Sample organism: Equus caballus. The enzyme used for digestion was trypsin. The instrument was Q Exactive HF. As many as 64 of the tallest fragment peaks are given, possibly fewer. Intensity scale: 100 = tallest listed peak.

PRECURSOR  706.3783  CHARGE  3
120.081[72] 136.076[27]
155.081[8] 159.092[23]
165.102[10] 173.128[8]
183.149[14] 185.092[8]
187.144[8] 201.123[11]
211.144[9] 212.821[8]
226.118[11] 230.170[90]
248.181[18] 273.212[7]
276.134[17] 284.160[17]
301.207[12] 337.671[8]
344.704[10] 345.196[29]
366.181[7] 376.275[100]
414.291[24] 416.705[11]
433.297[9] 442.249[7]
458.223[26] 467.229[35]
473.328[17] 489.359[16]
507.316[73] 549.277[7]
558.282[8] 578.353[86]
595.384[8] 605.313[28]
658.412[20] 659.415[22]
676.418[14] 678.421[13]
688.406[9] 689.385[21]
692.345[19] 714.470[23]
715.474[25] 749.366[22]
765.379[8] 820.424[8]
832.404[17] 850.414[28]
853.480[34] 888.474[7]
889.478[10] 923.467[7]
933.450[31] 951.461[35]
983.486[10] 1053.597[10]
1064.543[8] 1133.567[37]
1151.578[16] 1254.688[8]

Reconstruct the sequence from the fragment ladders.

Converting the precursor at m/z 706.3783 (3+) to neutral mass gives 2116.113 Da.

Start at 19.018 (water plus a proton) and follow the y series from the C-terminus:
y1 376.275: +357.257 = K(+229.16)
y2 507.316: +131.041 = M
y3 578.353: +71.037 = A
y5 853.480: +275.127 = tentatively F + Q, order unknown
y7 1053.597: +200.117 = tentatively L/I + S, or T + V, order unknown
Step from the final y ion to the whole peptide (MH+): 1063.52 = an unassigned stretch

Here is the b series, read from the N-terminus and starting from a proton (1.007):
b1 345.196: +344.189 = D with the terminal +229.16
b2 442.249: +97.053 = P
b3 605.313: +163.064 = Y
b4 692.345: +87.032 = S
b5 749.366: +57.021 = G
b6 850.414: +101.048 = T
b7 951.461: +101.047 = T
b8 1064.543: +113.082 = L/I
b9 1151.578: +87.035 = S

Across the two ladders, b 1151.578 to the complement of y 853.480: 113.07 = L/I

Combined: [TMT6plex]-DPYSGTTLSL(275.127 Da)AMK[TMT6plex]. These steps give only the mass of each gap. I and L are not distinguished.

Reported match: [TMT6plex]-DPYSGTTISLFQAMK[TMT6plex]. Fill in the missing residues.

275.127 Da is FQ, whose residues add up to 275.127.
Calculated mass 2116.128 Da; observed 2116.113 Da.

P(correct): 0.99
Labelled peaks: 376.28 y1 +K[TMT6plex] | 507.32 y2 +M | 578.35 y3 +A | 853.48 y5 +FQ | 1053.60 y7 +SL | 345.20 b1 +[TMT6plex]-D | 442.25 b2 +P | 605.31 b3 +Y | 692.35 b4 +S | 749.37 b5 +G | 850.41 b6 +T | 951.46 b7 +T | 1064.54 b8 +I | 1151.58 b9 +S | 688.41 y4-18 | 689.39 y4-17 | 832.40 b6-18 | 933.45 b7-18 | 1133.57 b9-18 | 923.47 a7 | 173.13 internal IS-28 | 201.12 internal IS | 276.13 internal FQ | 120.08 immonium F | 136.08 immonium Y | 230.17 whole tag